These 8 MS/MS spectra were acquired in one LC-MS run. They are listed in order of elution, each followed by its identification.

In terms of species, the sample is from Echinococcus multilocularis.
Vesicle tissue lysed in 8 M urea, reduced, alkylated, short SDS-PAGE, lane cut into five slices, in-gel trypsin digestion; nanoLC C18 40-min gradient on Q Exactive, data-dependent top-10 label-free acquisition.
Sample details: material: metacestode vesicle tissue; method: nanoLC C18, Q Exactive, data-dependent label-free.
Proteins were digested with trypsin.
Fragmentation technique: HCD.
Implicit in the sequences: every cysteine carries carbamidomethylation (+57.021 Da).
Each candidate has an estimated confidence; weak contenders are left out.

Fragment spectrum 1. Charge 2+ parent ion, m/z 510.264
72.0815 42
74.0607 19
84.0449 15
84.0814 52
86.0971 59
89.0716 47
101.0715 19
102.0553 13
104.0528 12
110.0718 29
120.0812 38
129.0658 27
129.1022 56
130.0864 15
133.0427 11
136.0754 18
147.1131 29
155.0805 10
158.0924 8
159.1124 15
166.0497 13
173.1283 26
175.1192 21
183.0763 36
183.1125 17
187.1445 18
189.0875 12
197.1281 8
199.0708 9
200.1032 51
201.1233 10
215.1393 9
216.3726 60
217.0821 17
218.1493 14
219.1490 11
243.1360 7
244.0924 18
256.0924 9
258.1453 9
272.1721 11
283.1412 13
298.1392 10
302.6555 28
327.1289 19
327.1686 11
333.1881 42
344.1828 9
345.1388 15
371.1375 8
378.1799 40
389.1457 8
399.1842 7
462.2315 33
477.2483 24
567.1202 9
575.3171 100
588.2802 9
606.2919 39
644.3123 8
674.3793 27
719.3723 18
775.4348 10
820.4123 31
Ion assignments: 175.1192 is y1 +R, 333.1881 is y3 +GT, 462.2315 is y4 +E, 575.3171 is y5 +L, 674.3793 is y6 +V, 775.4348 is y7 +T, 129.0658 is b2 +AG, 244.0924 is b3 +D, 345.1388 is b4 +T, 158.0924 is y1-NH3, 327.1289 is b4-H2O, 101.0715 is a2, 72.0815 is immonium V, 74.0607 is immonium T, 84.0449 is immonium E-H2O, 86.0971 is immonium L/I, 102.0553 is immonium E
Peptide call: AGDTVLEGTR selected as M+1
Certainty: 0.99
Backbone bonds with an ion: 7 of 9
Source protein: Glycoprotein Antigen 5 (EmuJ_000184900, A0A087W0J4)
Order not shown by the fragments: A1-G2, G8-T9

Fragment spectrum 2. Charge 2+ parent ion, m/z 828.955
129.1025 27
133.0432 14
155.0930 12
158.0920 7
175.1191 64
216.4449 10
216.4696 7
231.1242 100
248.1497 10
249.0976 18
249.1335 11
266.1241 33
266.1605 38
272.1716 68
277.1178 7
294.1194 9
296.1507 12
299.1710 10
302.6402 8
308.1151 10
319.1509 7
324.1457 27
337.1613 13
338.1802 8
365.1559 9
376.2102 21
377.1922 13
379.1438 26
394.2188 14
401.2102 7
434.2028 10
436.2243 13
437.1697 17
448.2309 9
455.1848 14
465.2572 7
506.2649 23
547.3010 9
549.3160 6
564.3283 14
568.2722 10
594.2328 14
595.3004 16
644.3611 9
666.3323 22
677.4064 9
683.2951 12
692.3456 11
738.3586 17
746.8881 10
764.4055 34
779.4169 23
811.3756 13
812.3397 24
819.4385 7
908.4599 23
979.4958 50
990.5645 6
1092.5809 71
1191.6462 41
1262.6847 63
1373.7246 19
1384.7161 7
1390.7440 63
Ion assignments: 175.1191 is y1 +R, 272.1716 is y2 +P, 401.2102 is y3 +E, 595.3004 is y5 +GH, 666.3323 is y6 +A, 779.4169 is y7 +I, 908.4599 is y8 +E, 979.4958 is y9 +A, 1092.5809 is y10 +L, 1191.6462 is y11 +V, 1262.6847 is y12 +A, 1390.7440 is y13 +Q, 764.4055 is y14++ +H, 266.1605 is b2 +KH, 394.2188 is b3 +Q, 465.2572 is b4 +A, 564.3283 is b5 +V, 677.4064 is b6 +L, 990.5645 is b9 +AEI, 158.0920 is y1-NH3, 1373.7246 is y13-NH3, 248.1497 is b2-H2O, 249.1335 is b2-NH3, 376.2102 is b3-H2O, 377.1922 is b3-NH3, 448.2309 is b4-NH3, 547.3010 is b5-NH3, 266.1241 is internal HQ, 299.1710 is internal QAV, 337.1613 is internal HQA
Peptide call: KHQAVLAEIAGHEPR selected as M+1
Certainty: 0.99
Backbone bonds with an ion: 13 of 14
Source protein: Spectrin alpha actinin (EmuJ_000151600, A0A087VZH0)
Order not shown by the fragments: G11-H12

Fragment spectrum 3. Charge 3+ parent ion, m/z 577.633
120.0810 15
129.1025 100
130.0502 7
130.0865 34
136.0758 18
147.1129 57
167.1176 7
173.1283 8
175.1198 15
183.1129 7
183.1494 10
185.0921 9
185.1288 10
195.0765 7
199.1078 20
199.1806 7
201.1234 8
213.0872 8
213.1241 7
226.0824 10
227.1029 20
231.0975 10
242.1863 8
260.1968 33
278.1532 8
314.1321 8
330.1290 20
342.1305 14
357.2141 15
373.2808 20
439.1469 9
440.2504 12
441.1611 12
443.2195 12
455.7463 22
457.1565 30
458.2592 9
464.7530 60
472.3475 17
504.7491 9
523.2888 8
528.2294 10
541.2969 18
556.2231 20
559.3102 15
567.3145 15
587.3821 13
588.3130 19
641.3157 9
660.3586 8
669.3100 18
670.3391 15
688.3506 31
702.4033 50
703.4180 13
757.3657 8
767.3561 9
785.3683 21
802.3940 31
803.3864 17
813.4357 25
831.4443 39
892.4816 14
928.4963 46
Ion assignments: 147.1129 is y1 +K, 260.1968 is y2 +L, 373.2808 is y3 +L, 472.3475 is y4 +V, 587.3821 is y5 +D, 702.4033 is y6 +D, 831.4443 is y7 +E, 928.4963 is y8 +P, 464.7530 is y8++, 357.2141 is b3 +KVE, 458.2592 is b4 +T, 559.3102 is b5 +T, 688.3506 is b6 +E, 802.3940 is b7 +N, 129.1025 is y1-H2O, 130.0865 is y1-NH3, 242.1863 is y2-H2O, 813.4357 is y7-H2O, 455.7463 is y8-H2O++, 440.2504 is b4-H2O, 541.2969 is b5-H2O, 670.3391 is b6-H2O, 785.3683 is b7-NH3, 660.3586 is a6, 199.1078 is internal PE-CO, 213.0872 is internal ET-H2O, 227.1029 is internal PE, 231.0975 is internal ET, 330.1290 is internal DDV, 342.1305 is internal PED, 457.1565 is internal PEDD, 556.2231 is internal PEDDV, 669.3100 is internal PEDDVL
Peptide call: KVETTENPEDDVLLK selected as M+1
Certainty: 0.99
Backbone bonds with an ion: 12 of 14
Source protein: 40S ribosomal protein S8 (EmuJ_000331100, A0A068XZQ3)
Order not shown by the fragments: K1-E3

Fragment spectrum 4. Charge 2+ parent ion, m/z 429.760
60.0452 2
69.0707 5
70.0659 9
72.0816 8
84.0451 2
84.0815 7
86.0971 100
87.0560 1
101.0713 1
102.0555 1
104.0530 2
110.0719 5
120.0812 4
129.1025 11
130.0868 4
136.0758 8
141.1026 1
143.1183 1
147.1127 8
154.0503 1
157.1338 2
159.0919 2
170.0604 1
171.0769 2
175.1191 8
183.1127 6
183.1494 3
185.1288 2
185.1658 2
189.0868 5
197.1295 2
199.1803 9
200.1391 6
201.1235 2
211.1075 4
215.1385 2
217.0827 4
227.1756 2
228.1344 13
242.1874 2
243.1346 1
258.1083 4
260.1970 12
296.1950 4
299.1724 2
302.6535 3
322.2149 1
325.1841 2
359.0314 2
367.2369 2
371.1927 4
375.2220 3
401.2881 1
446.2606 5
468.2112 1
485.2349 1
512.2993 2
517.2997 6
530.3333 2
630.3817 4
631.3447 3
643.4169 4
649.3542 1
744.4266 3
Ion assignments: 147.1127 is y1 +K, 260.1970 is y2 +L, 375.2220 is y3 +D, 446.2606 is y4 +A, 517.2997 is y5 +A, 630.3817 is y6 +L, 744.4266 is y7 +N, 228.1344 is b2 +IN, 129.1025 is y1-H2O, 130.0868 is y1-NH3, 242.1874 is y2-H2O, 211.1075 is b2-NH3, 200.1391 is a2, 157.1338 is internal LA-CO, 185.1288 is internal LA, 258.1083 is internal AAD, 299.1724 is internal NLA, 371.1927 is internal LAAD, 84.0815 is immonium K-NH3, 86.0971 is immonium L/I, 87.0560 is immonium N
Peptide call: INLAADLK selected as M+1
Certainty: 0.99
Backbone bonds with an ion: 7 of 7
Source protein: Zinc phosphodiesterase elac protein 1 (EmuJ_000149350, A0A087VZW8)
Order not shown by the fragments: none

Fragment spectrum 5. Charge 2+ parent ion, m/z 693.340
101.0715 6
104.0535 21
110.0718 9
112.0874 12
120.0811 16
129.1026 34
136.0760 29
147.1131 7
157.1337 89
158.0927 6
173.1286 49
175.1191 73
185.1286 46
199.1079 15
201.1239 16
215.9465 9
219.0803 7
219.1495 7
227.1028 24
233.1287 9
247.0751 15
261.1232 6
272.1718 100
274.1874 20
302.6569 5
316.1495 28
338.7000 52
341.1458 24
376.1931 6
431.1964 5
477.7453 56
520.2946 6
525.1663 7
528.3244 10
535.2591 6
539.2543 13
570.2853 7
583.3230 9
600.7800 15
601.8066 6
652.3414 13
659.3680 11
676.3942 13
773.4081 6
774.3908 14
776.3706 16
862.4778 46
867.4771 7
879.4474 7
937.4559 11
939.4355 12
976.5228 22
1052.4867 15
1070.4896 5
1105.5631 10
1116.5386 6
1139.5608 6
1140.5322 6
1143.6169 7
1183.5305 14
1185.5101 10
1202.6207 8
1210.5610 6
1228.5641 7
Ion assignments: 175.1191 is y1 +R, 676.3942 is y5, 338.7000 is y5++, 477.7453 is y7++ +YD, 535.2591 is y8++ +D, 600.7800 is y9++ +M, 185.1286 is b2 +AI, 431.1964 is b4 +MD, 1210.5610 is b10, 158.0927 is y1-NH3, 528.3244 is y4-NH3, 659.3680 is y5-NH3, 773.4081 is y6-H2O, 774.3908 is y6-NH3, 937.4559 is y7-NH3, 1052.4867 is y8-NH3, 1183.5305 is y9-NH3, 157.1337 is a2, 219.0803 is internal MD-CO, 247.0751 is internal MD, 525.1663 is internal MDYD, 104.0535 is immonium M, 112.0874 is immonium R-NH3, 136.0760 is immonium Y
Peptide call: AIMDYDMTLRR selected as M+1
Certainty: 0.99
Backbone bonds with an ion: 5 of 10
Source protein: COP9 signalosome complex subunit 3 (A0A068Y2L0)
Order not shown by the fragments: A1-I2, Y5-D6, M7-R10

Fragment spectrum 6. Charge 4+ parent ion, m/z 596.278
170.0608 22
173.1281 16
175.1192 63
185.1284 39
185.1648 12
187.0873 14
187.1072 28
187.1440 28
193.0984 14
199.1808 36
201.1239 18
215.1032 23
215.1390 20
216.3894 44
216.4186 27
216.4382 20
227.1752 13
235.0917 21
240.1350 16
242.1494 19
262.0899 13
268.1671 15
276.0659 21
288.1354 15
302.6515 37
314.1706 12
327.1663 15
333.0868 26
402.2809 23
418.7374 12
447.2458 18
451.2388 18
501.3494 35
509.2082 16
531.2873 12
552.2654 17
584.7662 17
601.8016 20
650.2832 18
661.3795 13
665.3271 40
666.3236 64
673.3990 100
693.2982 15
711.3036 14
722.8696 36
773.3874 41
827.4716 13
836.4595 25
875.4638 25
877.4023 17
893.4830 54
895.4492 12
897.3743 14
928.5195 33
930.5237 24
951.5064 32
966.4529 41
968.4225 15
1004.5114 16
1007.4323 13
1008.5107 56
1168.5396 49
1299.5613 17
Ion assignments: 175.1192 is y1 +R, 402.2809 is y3 +VK, 501.3494 is y4 +V, 673.3990 is y6 +GD, 836.4595 is y7 +Y, 418.7374 is y7++, 893.4830 is y8 +G, 447.2458 is y8++, 1008.5107 is y9 +D, 1168.5396 is y10 +C, 584.7662 is y10++, 185.1284 is b2 +LA, 314.1706 is b3 +E, 875.4638 is y8-H2O, 333.0868 is internal CDG
Peptide call: LAEGNHATTWMCDGYGDVVKR selected as M+2
Certainty: 0.99
Backbone bonds with an ion: 10 of 20
Source protein: Protein ABHD13 (EmuJ_001178900, A0A068XYB8)
Order not shown by the fragments: L1-A2, G4-M11, G16-D17, V19-K20

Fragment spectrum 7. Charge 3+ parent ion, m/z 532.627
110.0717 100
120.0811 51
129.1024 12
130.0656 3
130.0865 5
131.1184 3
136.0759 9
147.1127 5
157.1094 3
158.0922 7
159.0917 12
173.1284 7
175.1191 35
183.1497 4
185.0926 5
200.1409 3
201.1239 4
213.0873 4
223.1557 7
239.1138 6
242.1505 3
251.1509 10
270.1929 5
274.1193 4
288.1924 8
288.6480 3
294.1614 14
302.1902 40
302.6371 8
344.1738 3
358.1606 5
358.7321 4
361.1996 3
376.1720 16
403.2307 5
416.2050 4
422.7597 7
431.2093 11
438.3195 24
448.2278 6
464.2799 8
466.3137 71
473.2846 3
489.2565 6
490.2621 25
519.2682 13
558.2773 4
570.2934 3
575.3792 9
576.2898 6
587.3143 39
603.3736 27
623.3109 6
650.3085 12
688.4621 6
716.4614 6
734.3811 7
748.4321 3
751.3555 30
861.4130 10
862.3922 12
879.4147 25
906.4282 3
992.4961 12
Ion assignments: 175.1191 is y1 +R, 361.1996 is y2 +W, 448.2278 is y3 +S, 519.2682 is y4 +A, 650.3085 is y5 +M, 751.3555 is y6 +T, 879.4147 is y7 +Q, 992.4961 is y8 +L, 270.1929 is b2 +RL, 466.3137 is b4 +PV, 603.3736 is b5 +H, 302.1902 is b5++, 716.4614 is b6 +L, 358.7321 is b6++, 422.7597 is b7++ +Q, 473.2846 is b8++ +T, 157.1094 is y1-H2O, 158.0922 is y1-NH3, 344.1738 is y2-NH3, 862.3922 is y7-NH3, 464.2799 is b8-H2O++, 438.3195 is a4, 575.3792 is a5, 688.4621 is a6, 223.1557 is internal HL-CO, 242.1505 is internal LQ, 251.1509 is internal HL, 274.1193 is internal SW, 110.0717 is immonium H, 159.0917 is immonium W
Peptide call: RLPVHLQTMASWR selected as M+1
Certainty: 0.99
Backbone bonds with an ion: 10 of 12
Source protein: Microtubule associated protein 1S (EmuJ_000346700, A0A068XZZ3)
Order not shown by the fragments: R1-L2, P3-V4

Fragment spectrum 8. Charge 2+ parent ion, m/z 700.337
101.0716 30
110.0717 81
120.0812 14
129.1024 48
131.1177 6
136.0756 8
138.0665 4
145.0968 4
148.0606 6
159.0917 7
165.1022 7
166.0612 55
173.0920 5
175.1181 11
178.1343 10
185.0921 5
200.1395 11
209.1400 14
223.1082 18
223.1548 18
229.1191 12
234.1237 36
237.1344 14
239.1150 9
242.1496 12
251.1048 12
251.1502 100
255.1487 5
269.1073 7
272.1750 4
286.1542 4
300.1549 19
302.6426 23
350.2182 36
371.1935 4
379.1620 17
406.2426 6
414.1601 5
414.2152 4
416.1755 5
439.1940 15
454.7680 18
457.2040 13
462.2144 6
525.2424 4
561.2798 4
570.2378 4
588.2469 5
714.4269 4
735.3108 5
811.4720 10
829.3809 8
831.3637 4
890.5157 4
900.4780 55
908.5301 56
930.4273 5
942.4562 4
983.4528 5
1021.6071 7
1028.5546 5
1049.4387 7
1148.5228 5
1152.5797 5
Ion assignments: 148.0606 is y1 +E, 457.2040 is y4 +HTA, 588.2469 is y5 +M, 735.3108 is y6 +F, 1049.4387 is y8 +WQ, 1148.5228 is y9 +V, 251.1502 is b2 +IH, 350.2182 is b3 +V, 942.4562 is b7, 439.1940 is y4-H2O, 570.2378 is y5-H2O, 223.1548 is a2, 414.2152 is internal VWQ, 416.1755 is internal FMH, 462.2144 is internal WQF, 561.2798 is internal VWQF, 101.0716 is immonium Q, 110.0717 is immonium H, 120.0812 is immonium F, 159.0917 is immonium W
Peptide call: IHVWQFMHTAE selected as M+1
Certainty: 0.99
Backbone bonds with an ion: 6 of 10
Source protein: Small ribosomal subunit protein RACK1 (EmuJ_001132500, A0A068YN68)
Order not shown by the fragments: I1-H2, W4-Q5, H8-A10